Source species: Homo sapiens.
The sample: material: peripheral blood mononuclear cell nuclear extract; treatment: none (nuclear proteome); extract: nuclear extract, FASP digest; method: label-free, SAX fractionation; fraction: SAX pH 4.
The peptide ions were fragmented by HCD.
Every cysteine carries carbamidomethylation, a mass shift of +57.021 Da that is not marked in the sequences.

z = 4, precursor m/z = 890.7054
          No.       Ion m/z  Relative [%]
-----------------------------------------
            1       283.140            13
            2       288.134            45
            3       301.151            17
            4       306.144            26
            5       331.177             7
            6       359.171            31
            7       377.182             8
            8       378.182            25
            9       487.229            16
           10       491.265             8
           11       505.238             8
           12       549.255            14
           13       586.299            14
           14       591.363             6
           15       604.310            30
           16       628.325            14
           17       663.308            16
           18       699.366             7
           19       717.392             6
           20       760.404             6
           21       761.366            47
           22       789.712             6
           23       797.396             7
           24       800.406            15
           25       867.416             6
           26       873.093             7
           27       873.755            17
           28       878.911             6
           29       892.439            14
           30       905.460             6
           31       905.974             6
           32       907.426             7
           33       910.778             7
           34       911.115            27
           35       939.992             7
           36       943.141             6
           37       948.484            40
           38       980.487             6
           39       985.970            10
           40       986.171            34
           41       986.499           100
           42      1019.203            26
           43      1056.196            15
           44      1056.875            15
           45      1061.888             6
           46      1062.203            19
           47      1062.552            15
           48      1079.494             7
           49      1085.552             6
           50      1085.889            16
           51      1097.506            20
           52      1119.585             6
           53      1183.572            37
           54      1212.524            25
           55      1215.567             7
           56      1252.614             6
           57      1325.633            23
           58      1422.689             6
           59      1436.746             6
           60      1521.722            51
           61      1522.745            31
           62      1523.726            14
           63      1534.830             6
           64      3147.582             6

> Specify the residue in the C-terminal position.
K = lysine.

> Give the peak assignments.
986.499 (y27^3+ M+1), 1521.722 (y13), 761.366 (y13^2+), 288.134 (b3-H2O), 948.484 (y26^3+), 1183.572 (y22^2+), 986.171 (y27^3+), 359.171 (b4-H2O), 604.310 (b6), 306.144 (b3), 1019.203 (y28^3+), 378.182 (y3), 1212.524 (y10), 1325.633 (y11), 1097.506 (y9), 301.151 (internal TAQ), 1085.889 (y30^3+ M+1), 487.229 (b5-H2O), 663.308 (y11^2+), 800.406 (y7), 549.255 (y9^2+), 628.325 (y5), 586.299 (b6-H2O), 283.140 (internal PGQ), 985.970 (y18^2+), 491.265 (y4), 377.182 (b4), 505.238 (b5), 873.093 (y24^3+), 699.366 (y6), 1079.494 (y9-H2O), 910.778 (y25^3+), 1085.552 (y30^3+), 1422.689 (b27-NH3^2+), 1061.888 (y29^3+), 717.392 (b7)

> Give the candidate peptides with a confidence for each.
* GFTAQVIILNHPGQISAGYAPVLDCHTAHIACK	very high